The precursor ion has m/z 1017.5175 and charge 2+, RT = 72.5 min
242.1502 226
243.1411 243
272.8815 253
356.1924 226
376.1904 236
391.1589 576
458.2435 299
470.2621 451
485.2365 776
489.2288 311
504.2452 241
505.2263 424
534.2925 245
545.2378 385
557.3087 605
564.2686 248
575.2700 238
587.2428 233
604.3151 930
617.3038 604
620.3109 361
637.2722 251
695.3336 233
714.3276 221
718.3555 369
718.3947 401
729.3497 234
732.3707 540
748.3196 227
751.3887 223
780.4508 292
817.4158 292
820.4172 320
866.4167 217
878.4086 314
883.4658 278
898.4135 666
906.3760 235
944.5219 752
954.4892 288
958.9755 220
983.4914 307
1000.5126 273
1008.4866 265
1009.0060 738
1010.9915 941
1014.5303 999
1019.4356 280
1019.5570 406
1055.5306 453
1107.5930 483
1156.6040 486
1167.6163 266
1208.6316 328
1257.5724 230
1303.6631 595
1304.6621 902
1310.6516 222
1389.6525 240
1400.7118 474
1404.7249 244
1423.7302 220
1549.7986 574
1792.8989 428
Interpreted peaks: y7 883.4658; y8 954.4892; y9 1055.5306; y10 1156.6040; y11 1303.6631; y13 1549.7986; y15 1792.8989; b2 242.1502; b3 356.1924; b4 485.2365; y7-NH3 866.4167; prec-NH3^2 1009.0060; internal-EFV 376.1904; internal-NEF 391.1589; y11+i 1304.6621
First choice: LQNEFVFTTAEYMLSLK
Chance of being right: 99%
Modifications: none
Formula: C94H144N20O28S
Calculated monoisotopic mass: 2033.0180 Da
Explained intensity: 28%
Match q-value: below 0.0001
Residues whose order the peaks leave open: L1-Q2, F5-V6, E11-K17

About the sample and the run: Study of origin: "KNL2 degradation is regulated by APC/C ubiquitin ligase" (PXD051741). Derived from Arabidopsis thaliana. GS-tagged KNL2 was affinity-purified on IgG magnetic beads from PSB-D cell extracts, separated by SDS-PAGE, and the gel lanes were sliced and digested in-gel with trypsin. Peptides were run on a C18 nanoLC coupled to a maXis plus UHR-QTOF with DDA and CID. Digest: trypsin. Source instrument: maXis.